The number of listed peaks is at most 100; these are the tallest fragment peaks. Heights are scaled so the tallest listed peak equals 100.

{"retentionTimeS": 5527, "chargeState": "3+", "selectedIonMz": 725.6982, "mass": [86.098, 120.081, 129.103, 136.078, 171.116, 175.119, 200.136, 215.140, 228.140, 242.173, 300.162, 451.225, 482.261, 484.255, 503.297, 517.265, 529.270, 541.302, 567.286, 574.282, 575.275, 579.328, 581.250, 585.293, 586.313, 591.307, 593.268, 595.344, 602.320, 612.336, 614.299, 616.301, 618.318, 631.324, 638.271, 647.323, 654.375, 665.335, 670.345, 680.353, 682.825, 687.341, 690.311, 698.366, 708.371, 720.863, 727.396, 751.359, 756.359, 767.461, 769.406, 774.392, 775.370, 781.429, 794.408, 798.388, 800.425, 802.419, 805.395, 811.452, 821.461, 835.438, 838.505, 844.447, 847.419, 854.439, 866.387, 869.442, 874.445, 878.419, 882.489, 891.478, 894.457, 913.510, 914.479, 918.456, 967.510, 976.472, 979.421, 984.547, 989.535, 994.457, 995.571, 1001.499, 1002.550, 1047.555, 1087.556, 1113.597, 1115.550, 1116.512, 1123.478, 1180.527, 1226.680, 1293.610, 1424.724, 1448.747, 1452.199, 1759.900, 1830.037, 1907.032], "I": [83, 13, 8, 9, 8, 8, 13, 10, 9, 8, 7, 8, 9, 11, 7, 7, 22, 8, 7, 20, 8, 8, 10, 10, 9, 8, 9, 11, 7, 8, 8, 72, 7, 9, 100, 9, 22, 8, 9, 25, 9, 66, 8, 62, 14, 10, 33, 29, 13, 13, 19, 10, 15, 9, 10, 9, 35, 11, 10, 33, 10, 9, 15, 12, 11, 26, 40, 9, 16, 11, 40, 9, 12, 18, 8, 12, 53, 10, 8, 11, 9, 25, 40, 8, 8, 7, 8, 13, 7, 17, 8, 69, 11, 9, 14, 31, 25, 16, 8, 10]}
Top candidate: LTDSPAILAIGEQDLGM[+15.9949]QMR
Assignment confidence: uncertain
Alternative assignments: LTDSPAILAIGEQDLGMQM[+15.9949]R - uncertain
The site of the modification is ambiguous.
Source protein: Chaperone protein HtpG (htpG, C3K6N7)
Organism: Pseudomonas fluorescens
Peak annotations for the first candidate:
86.10  immonium L/I
175.12  y1+
215.14  b2+
567.29  b6-H2O+
581.25  y4+
585.29  b6+
638.27  y5+
680.35  b7-H2O+
682.83  y12++
698.37  b7+
751.36  y6+
811.45  b8+
866.39  y7+
882.49  b9+
994.46  y8+
995.57  b10+
1116.51  y10-CH4SO+
1123.48  y9+
1180.53  y10+
1293.61  y11+
1424.72  b14+

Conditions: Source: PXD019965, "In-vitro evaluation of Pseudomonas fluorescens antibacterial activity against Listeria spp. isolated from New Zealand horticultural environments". Source organism: Pseudomonas fluorescens. Sample conditions: material: cells; medium: BHI broth; time: 24 h growth; extract: whole-cell lysate, tryptic digest. The proteins underwent trypsin digestion. The data come from TripleTOF 6600.